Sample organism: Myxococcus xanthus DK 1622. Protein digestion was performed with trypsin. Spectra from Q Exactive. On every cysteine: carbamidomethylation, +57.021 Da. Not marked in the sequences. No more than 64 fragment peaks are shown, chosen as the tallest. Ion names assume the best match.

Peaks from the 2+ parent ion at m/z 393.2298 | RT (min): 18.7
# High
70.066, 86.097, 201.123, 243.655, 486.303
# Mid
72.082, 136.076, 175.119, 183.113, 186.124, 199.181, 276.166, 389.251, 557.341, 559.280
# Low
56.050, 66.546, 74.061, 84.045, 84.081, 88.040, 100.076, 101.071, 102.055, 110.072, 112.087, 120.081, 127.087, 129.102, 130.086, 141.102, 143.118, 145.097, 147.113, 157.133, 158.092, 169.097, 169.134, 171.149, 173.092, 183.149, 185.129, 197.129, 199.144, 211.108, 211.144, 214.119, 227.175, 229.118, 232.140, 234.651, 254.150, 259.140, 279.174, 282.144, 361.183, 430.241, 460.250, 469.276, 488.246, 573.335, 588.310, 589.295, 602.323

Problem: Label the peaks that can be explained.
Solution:
mz,ion
175.119,y1
276.166,y2
389.251,y3
486.303,y4
243.655,y4 2+
557.341,y5
279.174,y5 2+
229.118,b2
158.092,y1-NH3
259.140,y2-NH3
469.276,y4-NH3
234.651,y4-H2O 2+
211.108,b2-H2O
282.144,b3-H2O
102.055,a1
201.123,a2
141.102,AP-CO internal
169.097,AP internal
183.149,PL-CO internal
211.144,PL internal
70.066,imm P
72.082,imm V
74.061,imm T
84.045,imm E-H2O
86.097,imm L/I
112.087,imm R-NH3

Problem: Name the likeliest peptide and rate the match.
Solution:
1. EVAPLTR (99%)